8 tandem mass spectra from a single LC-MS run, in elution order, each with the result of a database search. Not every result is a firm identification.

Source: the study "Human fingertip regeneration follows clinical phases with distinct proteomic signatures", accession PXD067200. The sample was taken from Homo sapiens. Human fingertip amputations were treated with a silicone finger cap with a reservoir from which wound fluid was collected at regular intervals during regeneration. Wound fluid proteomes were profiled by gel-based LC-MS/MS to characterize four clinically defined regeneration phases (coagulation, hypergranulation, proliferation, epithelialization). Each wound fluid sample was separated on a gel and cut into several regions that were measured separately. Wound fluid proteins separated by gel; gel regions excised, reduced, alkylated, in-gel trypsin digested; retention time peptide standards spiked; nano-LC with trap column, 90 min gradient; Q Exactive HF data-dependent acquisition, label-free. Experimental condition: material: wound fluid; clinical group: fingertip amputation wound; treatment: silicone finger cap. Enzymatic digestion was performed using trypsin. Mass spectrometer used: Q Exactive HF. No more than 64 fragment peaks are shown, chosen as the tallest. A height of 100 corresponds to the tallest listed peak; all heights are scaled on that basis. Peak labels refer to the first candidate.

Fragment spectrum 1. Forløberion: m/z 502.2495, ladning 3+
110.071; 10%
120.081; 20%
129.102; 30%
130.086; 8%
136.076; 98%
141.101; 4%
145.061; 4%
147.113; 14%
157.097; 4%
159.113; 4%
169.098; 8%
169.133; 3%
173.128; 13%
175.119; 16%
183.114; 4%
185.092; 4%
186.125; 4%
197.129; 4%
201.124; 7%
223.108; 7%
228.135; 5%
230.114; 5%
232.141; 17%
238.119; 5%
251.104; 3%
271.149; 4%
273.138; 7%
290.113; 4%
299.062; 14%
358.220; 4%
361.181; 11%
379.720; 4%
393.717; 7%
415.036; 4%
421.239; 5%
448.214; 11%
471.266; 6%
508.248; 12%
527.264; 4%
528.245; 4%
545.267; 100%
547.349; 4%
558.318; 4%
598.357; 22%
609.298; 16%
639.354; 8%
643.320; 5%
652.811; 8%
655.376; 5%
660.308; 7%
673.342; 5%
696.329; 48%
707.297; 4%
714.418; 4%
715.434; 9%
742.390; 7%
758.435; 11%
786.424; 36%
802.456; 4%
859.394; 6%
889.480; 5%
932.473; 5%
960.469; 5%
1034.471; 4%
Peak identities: none made
Peptide call: unassigned

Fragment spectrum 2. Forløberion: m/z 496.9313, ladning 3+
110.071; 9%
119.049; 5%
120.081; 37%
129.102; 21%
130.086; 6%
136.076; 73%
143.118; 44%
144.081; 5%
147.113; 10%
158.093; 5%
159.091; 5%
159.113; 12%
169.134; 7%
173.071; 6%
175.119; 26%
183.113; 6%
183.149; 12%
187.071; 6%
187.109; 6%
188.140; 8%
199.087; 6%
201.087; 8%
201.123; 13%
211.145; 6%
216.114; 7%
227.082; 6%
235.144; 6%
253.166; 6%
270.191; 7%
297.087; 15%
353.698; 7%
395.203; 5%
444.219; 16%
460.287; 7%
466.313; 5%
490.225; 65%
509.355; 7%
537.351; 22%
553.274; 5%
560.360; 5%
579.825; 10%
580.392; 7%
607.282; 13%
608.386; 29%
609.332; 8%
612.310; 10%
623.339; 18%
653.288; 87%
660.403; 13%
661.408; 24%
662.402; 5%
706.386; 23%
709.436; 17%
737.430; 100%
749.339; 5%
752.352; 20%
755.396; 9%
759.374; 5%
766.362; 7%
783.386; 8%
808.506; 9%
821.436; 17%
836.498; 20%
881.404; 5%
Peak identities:
737.43  b7
653.29  y5
136.08  imm Y
490.23  y4
608.39  b6
175.12  y1
537.35  b5
836.50  b8
752.35  y6
709.44  a7
808.51  a8
201.09  int(AE)
270.19  b2
509.36  a5
580.39  a6
253.17  b2-NH3
187.07  int(GT[+27.9949])
158.09  y1-NH3
881.40  y7
466.31  b4
Peptide call: LRPVAAEVYGT[+27.9949]ER (confidence 85%); alternatively something unlisted (confidence 15%)

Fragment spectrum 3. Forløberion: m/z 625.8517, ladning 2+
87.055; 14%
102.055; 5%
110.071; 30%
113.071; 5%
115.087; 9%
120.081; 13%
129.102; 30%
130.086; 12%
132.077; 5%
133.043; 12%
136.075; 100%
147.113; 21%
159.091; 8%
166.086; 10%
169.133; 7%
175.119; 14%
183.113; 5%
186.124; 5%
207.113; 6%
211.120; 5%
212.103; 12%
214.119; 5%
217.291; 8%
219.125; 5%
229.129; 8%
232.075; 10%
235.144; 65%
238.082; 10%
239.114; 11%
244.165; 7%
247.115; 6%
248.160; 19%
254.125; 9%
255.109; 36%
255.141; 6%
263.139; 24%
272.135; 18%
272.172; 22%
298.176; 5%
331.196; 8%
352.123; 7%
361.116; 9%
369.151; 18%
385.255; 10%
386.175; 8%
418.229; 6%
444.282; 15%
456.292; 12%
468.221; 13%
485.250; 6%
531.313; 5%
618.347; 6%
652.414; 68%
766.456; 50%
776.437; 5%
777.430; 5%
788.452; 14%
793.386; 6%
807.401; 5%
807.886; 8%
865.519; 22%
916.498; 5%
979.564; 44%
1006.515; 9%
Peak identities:
652.41  y6
766.46  y7
979.56  y9
255.11  b2-NH3
272.17  y2
865.52  y8
369.15  b3-NH3
272.14  b2
87.06  a1
175.12  y1
468.22  b4-NH3
456.29  y4
385.26  y3
254.13  b2-H2O
386.18  b3
485.25  b4
255.14  y2-NH3
Peptide call: NR[+0.9840]NVNPVALPR (confidence 90%)

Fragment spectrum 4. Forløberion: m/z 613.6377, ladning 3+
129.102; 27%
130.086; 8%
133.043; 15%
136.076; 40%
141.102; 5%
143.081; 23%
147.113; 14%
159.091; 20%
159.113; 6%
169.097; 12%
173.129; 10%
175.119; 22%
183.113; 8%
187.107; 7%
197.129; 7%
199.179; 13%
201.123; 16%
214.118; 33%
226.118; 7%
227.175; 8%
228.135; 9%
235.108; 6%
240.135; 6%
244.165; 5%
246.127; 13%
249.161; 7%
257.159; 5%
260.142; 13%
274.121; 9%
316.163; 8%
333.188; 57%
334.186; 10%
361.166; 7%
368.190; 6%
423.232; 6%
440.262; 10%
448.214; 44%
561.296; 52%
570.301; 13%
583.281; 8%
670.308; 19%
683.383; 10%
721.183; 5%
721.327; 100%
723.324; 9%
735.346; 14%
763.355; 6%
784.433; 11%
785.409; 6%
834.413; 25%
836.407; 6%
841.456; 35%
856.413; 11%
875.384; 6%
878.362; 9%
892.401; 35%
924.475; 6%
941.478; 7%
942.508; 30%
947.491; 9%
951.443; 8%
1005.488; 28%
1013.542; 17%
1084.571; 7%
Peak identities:
721.33  y6
333.19  y3
561.30  y5
448.21  y4
136.08  imm Y
892.40  b7
1005.49  b8
834.41  y7
175.12  y1
133.04  imm C(cam)
199.18  int(LL-CO)
246.13  int(LC[+57.0215]-CO)
947.49  y8
274.12  int(LC[+57.0215])
228.14  b2
316.16  y3-NH3
227.18  int(LL)
361.17  y6++
763.36  b6
875.38  b7-NH3
Peptide call: LNEKDYELLC[+57.0215]LDGTR (confidence 99%)

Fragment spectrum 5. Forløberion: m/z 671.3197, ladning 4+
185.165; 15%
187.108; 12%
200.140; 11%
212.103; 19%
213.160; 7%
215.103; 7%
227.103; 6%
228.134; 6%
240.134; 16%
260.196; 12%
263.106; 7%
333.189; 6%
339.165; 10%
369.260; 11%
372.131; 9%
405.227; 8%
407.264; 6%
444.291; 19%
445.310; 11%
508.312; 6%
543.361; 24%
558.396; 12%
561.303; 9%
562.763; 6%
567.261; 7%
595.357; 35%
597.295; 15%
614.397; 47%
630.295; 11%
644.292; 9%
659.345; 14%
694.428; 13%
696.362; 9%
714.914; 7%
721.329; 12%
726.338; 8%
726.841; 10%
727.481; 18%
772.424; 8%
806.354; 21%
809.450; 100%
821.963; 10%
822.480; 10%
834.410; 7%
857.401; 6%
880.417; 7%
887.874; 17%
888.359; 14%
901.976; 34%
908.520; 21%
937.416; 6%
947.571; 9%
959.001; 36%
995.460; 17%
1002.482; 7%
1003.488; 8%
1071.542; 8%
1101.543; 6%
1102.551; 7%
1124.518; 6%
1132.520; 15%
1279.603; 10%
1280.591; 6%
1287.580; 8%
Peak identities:
809.45  b7
595.36  b5
908.52  b8
806.35  y13++
887.87  y14++
995.46  y8
185.17  a2
1132.52  y9
694.43  b6
260.20  y2
369.26  b3
726.84  y12++ M+1
1279.60  y10
726.34  y12++
405.23  b7++
1071.54  b9
213.16  b2
508.31  y4
937.42  y15++
407.26  y3
Peptide call: LVRPEVDVM[+31.9898]C[+57.0215]TAFHDNEETFLK (confidence 90%)

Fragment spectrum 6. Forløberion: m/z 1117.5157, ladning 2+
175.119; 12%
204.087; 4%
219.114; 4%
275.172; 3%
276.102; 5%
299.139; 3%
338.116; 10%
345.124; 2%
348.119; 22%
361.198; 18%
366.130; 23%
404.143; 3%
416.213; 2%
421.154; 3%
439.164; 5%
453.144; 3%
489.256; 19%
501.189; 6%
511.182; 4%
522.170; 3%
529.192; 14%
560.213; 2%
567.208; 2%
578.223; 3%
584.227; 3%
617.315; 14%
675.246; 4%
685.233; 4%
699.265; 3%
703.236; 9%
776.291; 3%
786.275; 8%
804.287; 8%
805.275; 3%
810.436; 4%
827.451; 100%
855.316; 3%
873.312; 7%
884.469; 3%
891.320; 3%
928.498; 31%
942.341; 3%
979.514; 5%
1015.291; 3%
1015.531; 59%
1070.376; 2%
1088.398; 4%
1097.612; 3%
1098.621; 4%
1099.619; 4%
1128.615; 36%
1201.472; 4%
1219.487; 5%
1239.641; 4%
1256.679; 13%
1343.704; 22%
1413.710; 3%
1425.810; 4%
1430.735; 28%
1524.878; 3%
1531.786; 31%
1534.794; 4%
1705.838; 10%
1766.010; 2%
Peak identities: none made
Peptide call: no peptide assigned

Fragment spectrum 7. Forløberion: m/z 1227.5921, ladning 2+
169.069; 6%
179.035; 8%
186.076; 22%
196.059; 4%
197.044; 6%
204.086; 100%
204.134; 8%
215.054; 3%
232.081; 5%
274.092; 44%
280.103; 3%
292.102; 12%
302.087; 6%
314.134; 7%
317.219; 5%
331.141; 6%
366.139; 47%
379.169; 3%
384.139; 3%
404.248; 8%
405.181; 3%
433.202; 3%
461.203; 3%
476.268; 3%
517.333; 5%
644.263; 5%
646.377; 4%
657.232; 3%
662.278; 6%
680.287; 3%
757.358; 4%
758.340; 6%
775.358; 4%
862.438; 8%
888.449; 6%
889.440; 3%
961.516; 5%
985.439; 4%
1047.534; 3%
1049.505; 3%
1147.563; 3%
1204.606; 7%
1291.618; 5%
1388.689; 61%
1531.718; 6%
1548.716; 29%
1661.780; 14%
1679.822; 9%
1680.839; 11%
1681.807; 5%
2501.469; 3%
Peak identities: none made
Peptide call: unknown

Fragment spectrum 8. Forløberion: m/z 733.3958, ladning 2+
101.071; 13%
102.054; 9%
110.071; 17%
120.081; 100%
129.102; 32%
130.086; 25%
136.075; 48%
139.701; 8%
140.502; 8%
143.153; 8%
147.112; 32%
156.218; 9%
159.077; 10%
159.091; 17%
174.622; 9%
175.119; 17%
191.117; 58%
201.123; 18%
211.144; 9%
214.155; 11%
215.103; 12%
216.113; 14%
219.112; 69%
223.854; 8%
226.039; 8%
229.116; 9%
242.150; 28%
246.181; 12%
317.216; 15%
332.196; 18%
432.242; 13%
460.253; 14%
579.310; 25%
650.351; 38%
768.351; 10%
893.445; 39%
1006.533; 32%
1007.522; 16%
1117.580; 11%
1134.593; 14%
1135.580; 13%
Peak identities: none made
Peptide call: no reliable match